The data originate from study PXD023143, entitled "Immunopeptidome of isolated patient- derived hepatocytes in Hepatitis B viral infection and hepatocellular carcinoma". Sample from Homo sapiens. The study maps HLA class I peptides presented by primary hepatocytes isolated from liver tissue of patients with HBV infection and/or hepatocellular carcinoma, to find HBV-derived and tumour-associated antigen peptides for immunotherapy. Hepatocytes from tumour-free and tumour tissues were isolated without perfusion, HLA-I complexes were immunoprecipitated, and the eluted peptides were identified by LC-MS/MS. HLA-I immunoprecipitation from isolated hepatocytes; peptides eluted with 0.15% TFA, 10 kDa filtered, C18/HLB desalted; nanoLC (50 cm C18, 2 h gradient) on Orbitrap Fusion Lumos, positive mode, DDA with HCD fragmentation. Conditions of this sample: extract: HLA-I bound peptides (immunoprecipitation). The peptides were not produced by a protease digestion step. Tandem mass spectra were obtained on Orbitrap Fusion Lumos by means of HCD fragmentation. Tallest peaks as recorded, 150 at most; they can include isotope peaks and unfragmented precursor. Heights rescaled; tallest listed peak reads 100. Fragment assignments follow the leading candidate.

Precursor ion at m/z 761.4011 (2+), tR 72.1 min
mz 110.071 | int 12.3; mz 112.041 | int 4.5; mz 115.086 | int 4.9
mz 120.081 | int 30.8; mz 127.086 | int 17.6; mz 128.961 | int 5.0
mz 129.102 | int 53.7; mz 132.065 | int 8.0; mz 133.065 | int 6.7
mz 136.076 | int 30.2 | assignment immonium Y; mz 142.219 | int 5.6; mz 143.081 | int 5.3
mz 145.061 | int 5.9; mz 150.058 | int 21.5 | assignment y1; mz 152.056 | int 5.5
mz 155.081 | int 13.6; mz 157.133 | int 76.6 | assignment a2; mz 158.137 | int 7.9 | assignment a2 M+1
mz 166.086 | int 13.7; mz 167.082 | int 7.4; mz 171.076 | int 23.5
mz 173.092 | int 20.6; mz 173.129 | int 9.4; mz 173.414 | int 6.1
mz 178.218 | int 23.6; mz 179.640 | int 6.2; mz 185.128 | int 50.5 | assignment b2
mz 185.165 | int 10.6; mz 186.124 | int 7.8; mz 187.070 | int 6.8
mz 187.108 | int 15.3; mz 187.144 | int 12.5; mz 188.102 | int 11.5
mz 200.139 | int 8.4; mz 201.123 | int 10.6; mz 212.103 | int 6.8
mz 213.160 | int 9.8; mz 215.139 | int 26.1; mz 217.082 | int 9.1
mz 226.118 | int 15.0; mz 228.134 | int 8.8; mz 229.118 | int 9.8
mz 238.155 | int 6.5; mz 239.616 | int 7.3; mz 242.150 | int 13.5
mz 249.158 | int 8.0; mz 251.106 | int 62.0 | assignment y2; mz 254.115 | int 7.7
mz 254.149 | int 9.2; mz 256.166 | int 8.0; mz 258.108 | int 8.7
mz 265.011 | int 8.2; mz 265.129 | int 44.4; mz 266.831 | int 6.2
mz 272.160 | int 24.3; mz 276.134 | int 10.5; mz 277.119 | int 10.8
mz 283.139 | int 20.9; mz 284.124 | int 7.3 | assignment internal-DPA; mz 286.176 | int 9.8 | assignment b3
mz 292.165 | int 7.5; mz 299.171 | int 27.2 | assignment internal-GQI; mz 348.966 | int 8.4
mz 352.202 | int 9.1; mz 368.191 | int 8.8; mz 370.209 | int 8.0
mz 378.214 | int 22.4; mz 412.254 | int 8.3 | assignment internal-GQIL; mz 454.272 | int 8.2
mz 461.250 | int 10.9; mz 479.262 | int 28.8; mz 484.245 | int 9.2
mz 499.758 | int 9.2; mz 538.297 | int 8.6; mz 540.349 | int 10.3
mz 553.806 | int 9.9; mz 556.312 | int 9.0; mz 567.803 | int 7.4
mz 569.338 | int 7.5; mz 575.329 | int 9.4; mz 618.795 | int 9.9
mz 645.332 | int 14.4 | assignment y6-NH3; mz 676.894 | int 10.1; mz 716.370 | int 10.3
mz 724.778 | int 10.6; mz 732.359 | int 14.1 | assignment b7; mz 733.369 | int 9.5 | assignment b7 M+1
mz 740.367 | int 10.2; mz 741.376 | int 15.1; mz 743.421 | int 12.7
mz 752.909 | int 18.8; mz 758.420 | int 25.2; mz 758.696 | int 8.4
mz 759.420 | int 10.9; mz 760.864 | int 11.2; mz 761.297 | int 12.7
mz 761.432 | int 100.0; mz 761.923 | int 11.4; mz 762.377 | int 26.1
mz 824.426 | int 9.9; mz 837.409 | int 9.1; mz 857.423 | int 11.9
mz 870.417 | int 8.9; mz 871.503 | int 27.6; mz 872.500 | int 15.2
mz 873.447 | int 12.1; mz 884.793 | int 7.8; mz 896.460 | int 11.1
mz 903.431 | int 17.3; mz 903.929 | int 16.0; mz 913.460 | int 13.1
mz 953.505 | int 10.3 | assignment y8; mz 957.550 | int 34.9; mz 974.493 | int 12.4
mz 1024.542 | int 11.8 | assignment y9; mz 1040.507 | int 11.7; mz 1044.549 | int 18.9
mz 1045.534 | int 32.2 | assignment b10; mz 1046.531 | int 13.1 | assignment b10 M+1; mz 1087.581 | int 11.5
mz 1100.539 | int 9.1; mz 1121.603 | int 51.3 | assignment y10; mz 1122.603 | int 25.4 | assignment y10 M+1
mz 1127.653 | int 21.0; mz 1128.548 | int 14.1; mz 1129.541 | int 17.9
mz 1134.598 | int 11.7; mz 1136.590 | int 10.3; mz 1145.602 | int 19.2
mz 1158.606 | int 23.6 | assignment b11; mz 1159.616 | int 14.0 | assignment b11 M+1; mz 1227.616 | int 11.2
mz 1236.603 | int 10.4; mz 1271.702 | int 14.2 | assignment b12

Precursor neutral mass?
The neutral mass is 1520.788 Da, from (m/z − 1.00728) × 2.

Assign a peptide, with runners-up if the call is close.
AITDPAYKGQILTM
Estimated probability: 99%

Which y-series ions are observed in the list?
y1, y2, y8, y9 and y10.

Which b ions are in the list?
b2, b3, b7, b10, b11 and b12.